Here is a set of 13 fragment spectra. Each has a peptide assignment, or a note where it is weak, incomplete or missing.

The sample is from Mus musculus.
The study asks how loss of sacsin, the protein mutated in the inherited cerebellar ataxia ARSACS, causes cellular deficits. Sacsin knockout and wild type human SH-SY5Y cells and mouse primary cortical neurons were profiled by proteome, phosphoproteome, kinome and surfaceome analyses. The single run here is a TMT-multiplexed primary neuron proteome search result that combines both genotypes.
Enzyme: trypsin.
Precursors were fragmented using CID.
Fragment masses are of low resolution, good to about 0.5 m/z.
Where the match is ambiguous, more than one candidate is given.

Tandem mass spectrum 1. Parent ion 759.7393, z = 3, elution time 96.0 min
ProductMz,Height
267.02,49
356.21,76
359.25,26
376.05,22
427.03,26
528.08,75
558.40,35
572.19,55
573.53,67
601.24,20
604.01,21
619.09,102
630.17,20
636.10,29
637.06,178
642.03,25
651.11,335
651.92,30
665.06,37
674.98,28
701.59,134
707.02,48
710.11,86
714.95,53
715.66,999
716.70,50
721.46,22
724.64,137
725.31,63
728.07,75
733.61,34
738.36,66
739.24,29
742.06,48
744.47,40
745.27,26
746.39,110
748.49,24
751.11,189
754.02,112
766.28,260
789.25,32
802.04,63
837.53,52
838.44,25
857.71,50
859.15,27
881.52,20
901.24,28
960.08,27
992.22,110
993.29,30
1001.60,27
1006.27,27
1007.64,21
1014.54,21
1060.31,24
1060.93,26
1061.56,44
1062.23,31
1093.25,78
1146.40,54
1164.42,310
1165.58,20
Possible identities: {"[TMT6plex]-ELEREQEQFLAASLQTR": 0.99}
Molecular formula: C95[13C]4H162N27[15N]O33
Precursor error: -0.1 ppm
Organism: Mus musculus
Ions assigned:
746.39 → y7+
960.08 → y16++
359.25 → b1+
601.24 → b3+
1014.54 → b6+
710.11 → b9++
766.28 → b10++
802.04 → b11++
837.53 → b12++
1001.60 → b15++
754.02 → precursor-H2O+++

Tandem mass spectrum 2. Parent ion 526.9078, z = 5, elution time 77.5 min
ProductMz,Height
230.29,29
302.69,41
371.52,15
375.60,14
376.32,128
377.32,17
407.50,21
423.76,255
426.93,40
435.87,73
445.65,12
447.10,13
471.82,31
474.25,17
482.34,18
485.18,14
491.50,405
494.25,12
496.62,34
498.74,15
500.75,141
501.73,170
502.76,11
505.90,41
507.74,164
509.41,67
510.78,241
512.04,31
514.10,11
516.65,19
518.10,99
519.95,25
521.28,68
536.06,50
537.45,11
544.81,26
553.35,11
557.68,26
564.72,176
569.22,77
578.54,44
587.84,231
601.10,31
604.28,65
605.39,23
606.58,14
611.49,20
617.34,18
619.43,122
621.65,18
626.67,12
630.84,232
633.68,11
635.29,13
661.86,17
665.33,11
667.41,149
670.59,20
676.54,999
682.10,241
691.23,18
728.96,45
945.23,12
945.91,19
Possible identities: {"[TMT6plex]-K[TMT6plex]LIEQYELREEHIDK[TMT6plex]": 0.99}
Molecular formula: C110[13C]12H199N26[15N]3O34
Precursor error: -0.8 ppm
Organism: Mus musculus
Ions assigned:
376.32 → y1+
491.50 → y2+
435.87 → y5++
500.75 → y6++
578.54 → y7++
423.76 → y8+++
407.50 → b3++
536.06 → b5++
682.10 → b7++
630.84 → b11+++
676.54 → b12+++
377.32 → y1+ 13C

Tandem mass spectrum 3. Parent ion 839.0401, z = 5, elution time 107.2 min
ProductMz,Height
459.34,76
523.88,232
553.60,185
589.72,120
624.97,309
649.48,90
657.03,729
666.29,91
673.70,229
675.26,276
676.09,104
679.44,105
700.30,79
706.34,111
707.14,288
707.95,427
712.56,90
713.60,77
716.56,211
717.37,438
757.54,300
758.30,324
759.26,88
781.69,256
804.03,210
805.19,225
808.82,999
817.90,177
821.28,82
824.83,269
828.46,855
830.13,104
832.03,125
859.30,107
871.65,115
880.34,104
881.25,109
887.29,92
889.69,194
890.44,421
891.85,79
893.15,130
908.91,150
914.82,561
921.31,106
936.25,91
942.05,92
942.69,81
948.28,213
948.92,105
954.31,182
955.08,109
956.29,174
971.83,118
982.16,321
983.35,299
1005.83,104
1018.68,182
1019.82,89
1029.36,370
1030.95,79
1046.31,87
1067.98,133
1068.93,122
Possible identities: {"[TMT6plex]-INEAFIEMATTEDAQAAVDYYTTTPALVFGK[TMT6plex]PVR": 0.90}
Molecular formula: C184[13C]8H298N42[15N]2O58S
Precursor error: -0.2 ppm
Ions assigned:
657.03 → y10++
758.30 → y12++
914.82 → y23+++
982.16 → y25+++
459.34 → b6++
1067.98 → b18++
1018.68 → b17++ or a7+

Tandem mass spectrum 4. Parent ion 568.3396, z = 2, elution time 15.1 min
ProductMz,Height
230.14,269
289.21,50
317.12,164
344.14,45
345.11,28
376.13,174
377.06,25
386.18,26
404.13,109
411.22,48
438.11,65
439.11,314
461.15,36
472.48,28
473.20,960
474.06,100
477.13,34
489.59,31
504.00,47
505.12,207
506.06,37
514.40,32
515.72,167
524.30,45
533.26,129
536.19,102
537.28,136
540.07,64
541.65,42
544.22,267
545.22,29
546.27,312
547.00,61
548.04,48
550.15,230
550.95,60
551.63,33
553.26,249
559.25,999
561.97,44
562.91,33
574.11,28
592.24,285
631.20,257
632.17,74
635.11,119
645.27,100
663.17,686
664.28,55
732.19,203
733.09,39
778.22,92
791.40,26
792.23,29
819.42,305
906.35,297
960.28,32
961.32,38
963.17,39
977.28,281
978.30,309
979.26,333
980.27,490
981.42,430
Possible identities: {"[TMT6plex]-SSTSAPK[TMT6plex]": 0.99}
Molecular formula: C43[13C]8H88N10[15N]2O16
Precursor error: -0.3 ppm
Organism: Mus musculus
Ions assigned:
473.20 → y2+
544.22 → y3+
631.20 → y4+
819.42 → y6+
317.12 → b1+
404.13 → b2+
505.12 → b3+
592.24 → b4+
663.17 → b5+
386.18 → b2-H2O+
574.11 → b4-H2O+
645.27 → b5-H2O+
289.21 → a1+
477.13 → a3+
376.13 → y1+ or a2+
732.19 → y5+ or a6+
559.25 → precursor-H2O++
474.06 → y2+ 13C
506.06 → b3+ 13C
545.22 → y3+ 13C
632.17 → y4+ 13C
664.28 → b5+ 13C

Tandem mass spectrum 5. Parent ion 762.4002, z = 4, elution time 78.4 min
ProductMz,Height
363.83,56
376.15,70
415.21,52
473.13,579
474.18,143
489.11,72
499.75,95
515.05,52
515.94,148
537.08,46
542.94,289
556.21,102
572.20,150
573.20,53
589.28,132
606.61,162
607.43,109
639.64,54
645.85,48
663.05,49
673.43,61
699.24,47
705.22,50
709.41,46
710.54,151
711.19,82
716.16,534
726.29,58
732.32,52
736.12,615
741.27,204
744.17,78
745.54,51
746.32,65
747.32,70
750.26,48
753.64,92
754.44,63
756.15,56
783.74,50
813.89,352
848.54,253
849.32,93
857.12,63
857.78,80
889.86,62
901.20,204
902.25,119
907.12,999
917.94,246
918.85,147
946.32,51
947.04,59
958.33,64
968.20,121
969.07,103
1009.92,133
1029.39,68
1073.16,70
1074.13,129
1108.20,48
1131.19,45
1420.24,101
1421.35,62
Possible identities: {"[TMT6plex]-DSGPLSDPITGK[TMT6plex]PYMPLSEAEEVR": 0.90}
Molecular formula: C128[13C]8H218N30[15N]2O44S
Precursor error: -0.6 ppm
Ions assigned:
732.32 → y6+
1029.39 → y9+
711.19 → y12++
917.94 → y14++
716.16 → y17+++
1131.19 → y18++
489.11 → b3+
699.24 → b5+
901.20 → b7+
499.75 → b8++
813.89 → b12++
1009.92 → b15++
902.25 → b7+ 13C

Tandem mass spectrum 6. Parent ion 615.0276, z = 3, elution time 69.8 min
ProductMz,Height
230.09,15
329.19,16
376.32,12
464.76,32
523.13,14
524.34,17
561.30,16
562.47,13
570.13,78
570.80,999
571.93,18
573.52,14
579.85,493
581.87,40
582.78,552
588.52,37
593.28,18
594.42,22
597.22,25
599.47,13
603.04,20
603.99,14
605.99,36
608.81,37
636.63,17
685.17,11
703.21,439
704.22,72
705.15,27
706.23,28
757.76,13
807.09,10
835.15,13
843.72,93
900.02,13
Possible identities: {"[TMT6plex]-VLEK[TMT6plex]PDPGSLSSR": 0.98}
Molecular formula: C75[13C]8H141N19[15N]2O25
Precursor error: -0.4 ppm
Organism: Mus musculus
Ions assigned:
605.99 → y6+
703.21 → y7+
464.76 → b4++
570.80 → b6++
704.22 → y7+ 13C

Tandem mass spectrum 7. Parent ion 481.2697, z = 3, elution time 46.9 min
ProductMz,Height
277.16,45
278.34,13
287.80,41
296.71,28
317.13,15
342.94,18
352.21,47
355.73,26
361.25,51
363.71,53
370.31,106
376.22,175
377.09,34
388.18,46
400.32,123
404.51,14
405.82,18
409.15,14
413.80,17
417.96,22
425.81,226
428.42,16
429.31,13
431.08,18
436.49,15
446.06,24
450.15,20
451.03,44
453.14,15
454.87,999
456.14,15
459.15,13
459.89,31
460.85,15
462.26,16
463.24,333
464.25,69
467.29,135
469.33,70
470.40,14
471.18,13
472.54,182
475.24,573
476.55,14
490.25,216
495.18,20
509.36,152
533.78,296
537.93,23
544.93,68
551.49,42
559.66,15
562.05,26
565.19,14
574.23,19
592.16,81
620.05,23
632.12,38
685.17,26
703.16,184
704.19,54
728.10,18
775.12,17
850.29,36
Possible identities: {"[TMT6plex]-DSSLAFESK[TMT6plex]": 0.99}
Molecular formula: C58[13C]8H106N12[15N]2O21
Precursor error: +0.5 ppm
Organism: Mus musculus
Ions assigned:
376.22 → y1+
463.24 → y2+
592.16 → y3+
370.31 → y4++
632.12 → b4+
703.16 → b5+
352.21 → b5++
850.29 → b6+
425.81 → b6++
490.25 → b7++
533.78 → b8++
475.24 → precursor-H2O+++
377.09 → y1+ 13C
464.25 → y2+ 13C
704.19 → b5+ 13C

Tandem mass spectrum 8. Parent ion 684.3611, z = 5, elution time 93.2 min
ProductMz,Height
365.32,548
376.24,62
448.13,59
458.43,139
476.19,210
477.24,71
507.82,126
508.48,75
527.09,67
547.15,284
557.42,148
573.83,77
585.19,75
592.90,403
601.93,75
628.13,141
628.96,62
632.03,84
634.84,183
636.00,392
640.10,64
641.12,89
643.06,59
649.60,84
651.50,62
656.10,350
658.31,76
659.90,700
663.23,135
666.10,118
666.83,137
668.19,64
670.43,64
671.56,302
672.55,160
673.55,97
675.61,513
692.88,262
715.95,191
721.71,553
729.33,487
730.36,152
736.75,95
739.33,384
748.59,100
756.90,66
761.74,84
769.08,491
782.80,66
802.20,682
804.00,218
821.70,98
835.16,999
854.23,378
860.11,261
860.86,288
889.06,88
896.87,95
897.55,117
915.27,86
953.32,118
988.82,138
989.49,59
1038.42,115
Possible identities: {"[TMT6plex]-ILTVEDHYYEGGIGEAVSAAVVGEPGVTVTR": 0.99}
Molecular formula: C149[13C]4H242N37[15N]O50
Precursor error: +0.7 ppm
Organism: Mus musculus
Ions assigned:
476.19 → y4+
729.33 → y7+
365.32 → y7++
915.27 → y9+
507.82 → y10++
592.90 → y12++
721.71 → y15++
756.90 → y16++
821.70 → y17++
804.00 → b12++
889.06 → b14++
953.32 → b15++
988.82 → b16++
1038.42 → b17++
557.42 → b3+ or y11++
477.24 → y4+ 13C
730.36 → y7+ 13C

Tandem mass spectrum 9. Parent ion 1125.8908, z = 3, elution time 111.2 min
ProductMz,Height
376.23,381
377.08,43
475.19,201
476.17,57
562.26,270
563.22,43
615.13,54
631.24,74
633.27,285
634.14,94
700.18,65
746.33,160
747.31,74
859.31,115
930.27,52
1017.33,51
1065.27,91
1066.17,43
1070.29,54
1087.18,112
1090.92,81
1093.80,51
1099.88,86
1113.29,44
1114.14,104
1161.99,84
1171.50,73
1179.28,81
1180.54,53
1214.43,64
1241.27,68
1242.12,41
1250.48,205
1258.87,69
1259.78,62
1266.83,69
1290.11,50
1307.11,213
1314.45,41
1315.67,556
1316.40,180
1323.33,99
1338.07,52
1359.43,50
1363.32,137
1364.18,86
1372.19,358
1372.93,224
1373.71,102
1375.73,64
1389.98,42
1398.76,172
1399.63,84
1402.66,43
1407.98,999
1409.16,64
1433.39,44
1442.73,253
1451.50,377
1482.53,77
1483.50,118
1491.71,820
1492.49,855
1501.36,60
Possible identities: {"[TMT6plex]-NSSLS[Phospho]PGLNTSNGDGSETETTSAILASVK[TMT6plex]": 0.60, "[TMT6plex]-NS[Phospho]SLSPGLNTSNGDGSETETTSAILASVK[TMT6plex]": 0.05, "[TMT6plex]-NSS[Phospho]LSPGLNTSNGDGSETETTSAILASVK[TMT6plex]": 0.05}
Ions assigned (best match):
376.23 → y1+
475.19 → y2+
562.26 → y3+
633.27 → y4+
746.33 → y5+
859.31 → y6+
1241.27 → y23++
1372.93 → y25++
631.24 → b4+
1065.27 → b8+
1258.87 → b23++
1315.67 → b24++
1372.19 → b25++
1407.98 → b26++
700.18 → b5-H3PO4+
1214.43 → b22-H2O++
1323.33 → b25-H3PO4++
1398.76 → b26-H2O++
1491.71 → b28-H2O++
1451.50 → b27++ or b28-H3PO4++
377.08 → y1+ 13C
476.17 → y2+ 13C
563.22 → y3+ 13C
634.14 → y4+ 13C
747.31 → y5+ 13C
1066.17 → b8+ 13C

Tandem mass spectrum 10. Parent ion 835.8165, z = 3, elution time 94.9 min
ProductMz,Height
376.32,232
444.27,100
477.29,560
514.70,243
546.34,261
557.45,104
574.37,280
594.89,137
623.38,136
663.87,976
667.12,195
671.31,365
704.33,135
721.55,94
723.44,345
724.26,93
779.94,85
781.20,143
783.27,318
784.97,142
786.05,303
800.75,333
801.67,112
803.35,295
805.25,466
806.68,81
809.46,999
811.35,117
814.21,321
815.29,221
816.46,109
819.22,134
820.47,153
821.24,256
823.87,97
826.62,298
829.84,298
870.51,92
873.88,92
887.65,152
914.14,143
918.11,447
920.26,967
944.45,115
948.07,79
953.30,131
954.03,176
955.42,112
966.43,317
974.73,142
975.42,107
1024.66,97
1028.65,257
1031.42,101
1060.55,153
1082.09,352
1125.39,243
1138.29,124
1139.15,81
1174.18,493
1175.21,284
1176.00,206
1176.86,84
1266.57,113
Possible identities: {"[TMT6plex]-LTINPYEISGC[Carbamidomethyl]PK[TMT6plex]PTK[TMT6plex]": 0.99}
Molecular formula: C105[13C]12H192N23[15N]3O31S
Precursor error: -0.2 ppm
Organism: Mus musculus
Ions assigned:
376.32 → y1+
477.29 → y2+
574.37 → y3+
1028.65 → y5+
594.89 → y6++
623.38 → y7++
667.12 → y8++
723.44 → y9++
918.11 → y12++
975.42 → y13++
1031.42 → y14++
1082.09 → y15++
444.27 → b2+
557.45 → b3+
671.31 → b4+
1060.55 → b7+
966.43 → b13++
829.84 → precursor-H2O+++

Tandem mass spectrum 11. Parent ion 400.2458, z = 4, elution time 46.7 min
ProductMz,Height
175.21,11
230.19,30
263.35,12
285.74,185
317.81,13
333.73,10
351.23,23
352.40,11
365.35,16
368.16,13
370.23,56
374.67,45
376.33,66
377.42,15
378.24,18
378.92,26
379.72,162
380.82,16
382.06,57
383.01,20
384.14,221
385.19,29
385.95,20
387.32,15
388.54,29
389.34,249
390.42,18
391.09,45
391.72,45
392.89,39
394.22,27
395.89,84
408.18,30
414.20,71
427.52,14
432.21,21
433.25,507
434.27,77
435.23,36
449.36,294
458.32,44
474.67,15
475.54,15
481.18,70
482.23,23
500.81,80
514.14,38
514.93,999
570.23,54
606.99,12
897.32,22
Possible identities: {"[TMT6plex]-RPSLTIMHGK[TMT6plex]": 0.99}
Molecular formula: C65[13C]8H126N18[15N]2O17S
Precursor error: +0.1 ppm
Organism: Mus musculus
Ions assigned:
376.33 → y1+
433.25 → y2+
351.23 → y4++
458.32 → y6++
389.34 → b8+++
285.74 → b3++ or y3++
384.14 → b5-NH3++ or b5-H2O++
449.36 → b6++ or y6-H2O++
514.93 → y7++ or b7++
395.89 → precursor-H2O++++
377.42 → y1+ 13C
434.27 → y2+ 13C

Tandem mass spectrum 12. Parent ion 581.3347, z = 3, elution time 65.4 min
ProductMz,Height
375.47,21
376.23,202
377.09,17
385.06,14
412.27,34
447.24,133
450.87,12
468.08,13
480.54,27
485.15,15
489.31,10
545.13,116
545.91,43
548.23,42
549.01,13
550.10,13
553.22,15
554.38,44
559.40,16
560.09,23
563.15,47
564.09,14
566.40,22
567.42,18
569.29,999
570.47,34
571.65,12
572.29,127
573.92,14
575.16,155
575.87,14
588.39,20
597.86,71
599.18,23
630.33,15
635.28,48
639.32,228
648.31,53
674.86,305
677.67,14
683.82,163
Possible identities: {"[TMT6plex]-QVPFSATFSTAK[TMT6plex]": 0.90}
Molecular formula: C75[13C]8H130N16[15N]2O22
Precursor error: +0.4 ppm
Organism: Mus musculus
Ions assigned:
376.23 → y1+
447.24 → y2+
548.23 → y3+
635.28 → y4+
597.86 → b9++
648.31 → b10++
639.32 → b10-H2O++
674.86 → b11-H2O++
683.82 → b11++ or y11-H2O++
377.09 → y1+ 13C

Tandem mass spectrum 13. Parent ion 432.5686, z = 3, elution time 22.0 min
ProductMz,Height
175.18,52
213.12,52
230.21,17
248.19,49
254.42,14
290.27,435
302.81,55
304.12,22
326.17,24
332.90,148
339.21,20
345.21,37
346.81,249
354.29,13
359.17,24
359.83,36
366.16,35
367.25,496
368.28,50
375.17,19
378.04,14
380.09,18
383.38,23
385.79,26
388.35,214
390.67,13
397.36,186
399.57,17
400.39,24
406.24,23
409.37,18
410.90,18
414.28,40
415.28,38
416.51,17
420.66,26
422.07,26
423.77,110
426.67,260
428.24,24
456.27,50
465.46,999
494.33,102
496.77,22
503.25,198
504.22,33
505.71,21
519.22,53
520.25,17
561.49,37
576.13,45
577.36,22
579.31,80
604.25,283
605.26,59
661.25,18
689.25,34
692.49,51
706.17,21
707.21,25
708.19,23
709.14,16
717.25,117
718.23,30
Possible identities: {"[TMT6plex]-HPDITAQER": 0.99}
Molecular formula: C52[13C]4H91N16[15N]O18
Precursor error: +0.6 ppm
Organism: Mus musculus
Ions assigned:
175.18 → y1+
304.12 → y2+
503.25 → y4+
604.25 → y5+
302.81 → y5++
717.25 → y6+
359.17 → y6++
465.46 → y8++
367.25 → b1+
579.31 → b3+
290.27 → b3++
692.49 → b4+
346.81 → b4++
397.36 → b5++
496.77 → b7++
388.35 → b5-H2O++
423.77 → b6-H2O++
339.21 → a1+
426.67 → precursor-H2O+++
368.28 → b1+ 13C
504.22 → y4+ 13C
605.26 → y5+ 13C
718.23 → y6+ 13C